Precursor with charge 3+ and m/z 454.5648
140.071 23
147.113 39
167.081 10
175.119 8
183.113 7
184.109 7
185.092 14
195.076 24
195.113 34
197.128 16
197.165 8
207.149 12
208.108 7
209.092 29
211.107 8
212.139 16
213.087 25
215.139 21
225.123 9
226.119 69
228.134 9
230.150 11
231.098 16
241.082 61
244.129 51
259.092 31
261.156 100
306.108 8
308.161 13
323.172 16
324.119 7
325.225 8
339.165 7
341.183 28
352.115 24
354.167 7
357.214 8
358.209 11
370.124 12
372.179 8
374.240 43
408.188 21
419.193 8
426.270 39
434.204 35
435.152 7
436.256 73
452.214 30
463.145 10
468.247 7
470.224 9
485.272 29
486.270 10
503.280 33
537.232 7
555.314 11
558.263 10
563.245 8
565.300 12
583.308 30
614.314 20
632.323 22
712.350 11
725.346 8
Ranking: {"ETKIEEEELNK": "99%"}
Chemical formula: C57H96N14O24
Matched intensity: 35%
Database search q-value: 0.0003
Protein: Heat shock protein 90 (MMYC01_207924, A0A175VT02)
Position in protein: 256-266
Organism: Madurella mycetomatis
Observed mass: 1360.673 Da
Annotated peaks: {"147.113": "y1", "261.156": "y2", "374.240": "y3", "503.280": "y4", "632.323": "y5", "231.098": "b2", "244.129": "y2-NH3", "357.214": "y3-NH3", "485.272": "y4-H2O", "614.314": "y5-H2O", "372.179": "y6-H2O++", "213.087": "b2-H2O", "341.183": "b3-H2O", "583.308": "b5-H2O", "712.350": "b6-H2O"}

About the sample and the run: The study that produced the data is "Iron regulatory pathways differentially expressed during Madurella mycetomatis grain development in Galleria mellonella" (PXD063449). Organism(s): Madurella mycetomatis. Experimental condition: strain: MM55; material: mycelia; treatment: iron limitation; time: 7 days; medium: iron-deplete yeast nitrogen base with glucose and glutamine, pH 6.5; extract: SDS lysate, FASP tryptic digest. Digestion was done with trypsin. MS instrument: Q Exactive | fragmentation: HCD.